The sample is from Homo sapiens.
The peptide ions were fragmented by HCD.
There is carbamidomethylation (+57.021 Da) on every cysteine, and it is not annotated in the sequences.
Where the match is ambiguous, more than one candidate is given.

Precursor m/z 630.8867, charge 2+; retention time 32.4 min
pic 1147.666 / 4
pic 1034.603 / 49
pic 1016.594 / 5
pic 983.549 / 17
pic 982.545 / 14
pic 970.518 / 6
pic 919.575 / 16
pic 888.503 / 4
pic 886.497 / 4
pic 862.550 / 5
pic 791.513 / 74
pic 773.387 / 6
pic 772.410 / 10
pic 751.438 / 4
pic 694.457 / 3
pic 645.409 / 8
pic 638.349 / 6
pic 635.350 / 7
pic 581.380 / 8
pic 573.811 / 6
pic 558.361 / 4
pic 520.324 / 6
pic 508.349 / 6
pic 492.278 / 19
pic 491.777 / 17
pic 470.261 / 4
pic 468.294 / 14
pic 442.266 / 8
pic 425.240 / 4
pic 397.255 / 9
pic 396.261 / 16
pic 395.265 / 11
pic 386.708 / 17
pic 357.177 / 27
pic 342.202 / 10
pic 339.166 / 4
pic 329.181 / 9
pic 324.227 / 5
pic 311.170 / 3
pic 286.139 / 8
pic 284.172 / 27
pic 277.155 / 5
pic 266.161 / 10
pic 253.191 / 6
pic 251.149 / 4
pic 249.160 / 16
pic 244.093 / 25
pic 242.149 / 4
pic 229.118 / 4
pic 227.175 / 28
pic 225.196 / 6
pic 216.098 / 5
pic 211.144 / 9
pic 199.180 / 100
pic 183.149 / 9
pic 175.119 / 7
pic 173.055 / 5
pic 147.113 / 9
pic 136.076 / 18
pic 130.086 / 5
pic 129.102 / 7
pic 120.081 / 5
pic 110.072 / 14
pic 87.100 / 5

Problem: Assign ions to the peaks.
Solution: 147.11 (y1+), 284.17 (y2+), 397.26 (y3+), 468.29 (y4+), 581.38 (y5+), 694.46 (y6+), 791.51 (y7+), 396.26 (y7++), 862.55 (y8+), 919.58 (y9+), 1034.60 (y10+), 227.18 (b2+), 342.20 (b3+), 470.26 (b5+), 129.10 (y1-H2O+), 130.09 (y1-NH3+), 266.16 (y2-H2O+), 1016.59 (y10-H2O+), 199.18 (a2+), 442.27 (a5+), 173.06 (internal DG), 183.15 (internal PL-CO), 211.14 (internal PL), 229.12 (internal LD), 244.09 (internal DGA), 251.15 (internal IH), 286.14 (internal LDG), 324.23 (internal PLI), 357.18 (internal LDGA), 395.27 (internal APLI), 508.35 (internal PLIAI), 645.41 (internal PLIAIH), 110.07 (imm(H))

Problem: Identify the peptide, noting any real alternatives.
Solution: LLDGAPLIAIHK - near certain
Probable second peptide in the scan: IYPLHDVFVR (2+), giving 175.12 (y1+), 277.16 (b2+), 520.32 (y4+), 635.35 (y5+), 772.41 (y6+), 982.55 (y8+)